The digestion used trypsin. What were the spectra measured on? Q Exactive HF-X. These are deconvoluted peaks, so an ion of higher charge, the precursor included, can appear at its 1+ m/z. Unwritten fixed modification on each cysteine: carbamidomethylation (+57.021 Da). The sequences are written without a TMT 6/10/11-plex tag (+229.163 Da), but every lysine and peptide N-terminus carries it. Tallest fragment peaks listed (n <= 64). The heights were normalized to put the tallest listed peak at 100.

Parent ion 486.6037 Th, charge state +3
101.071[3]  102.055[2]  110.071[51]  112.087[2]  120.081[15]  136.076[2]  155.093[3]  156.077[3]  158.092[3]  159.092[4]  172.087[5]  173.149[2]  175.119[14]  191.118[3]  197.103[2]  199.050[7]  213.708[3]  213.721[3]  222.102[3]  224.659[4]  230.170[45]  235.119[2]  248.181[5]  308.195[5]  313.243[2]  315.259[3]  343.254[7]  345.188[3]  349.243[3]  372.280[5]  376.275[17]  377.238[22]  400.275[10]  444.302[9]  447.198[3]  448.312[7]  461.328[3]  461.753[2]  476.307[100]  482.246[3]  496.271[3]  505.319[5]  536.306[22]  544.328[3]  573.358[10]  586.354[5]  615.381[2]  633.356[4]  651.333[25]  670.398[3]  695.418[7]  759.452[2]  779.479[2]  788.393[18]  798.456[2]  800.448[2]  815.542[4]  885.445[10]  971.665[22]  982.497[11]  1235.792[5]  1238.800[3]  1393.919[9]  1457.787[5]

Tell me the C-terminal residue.
Lysine, K.

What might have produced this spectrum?
FVPPHDCK
Match probability: 99%

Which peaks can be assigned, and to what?
376.275 y(1), 536.306 y(2), 651.333 y(3), 788.393 y(4), 885.445 y(5), 982.497 y(6), 377.238 b(1), 476.307 b(2), 573.358 b(3), 461.753 b(6)^2, 349.243 a(1), 448.312 a(2), 235.119 internal PH, 447.198 internal PPHD, 110.071 imm. H, 120.081 imm. F, 230.170 whole tag

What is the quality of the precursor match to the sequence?
The theoretical value, m/z 486.6040, yields a relative error of -0.7 ppm.

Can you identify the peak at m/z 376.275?
Peak m/z 376.275 -> y(1): the last residue (K), charge 1+.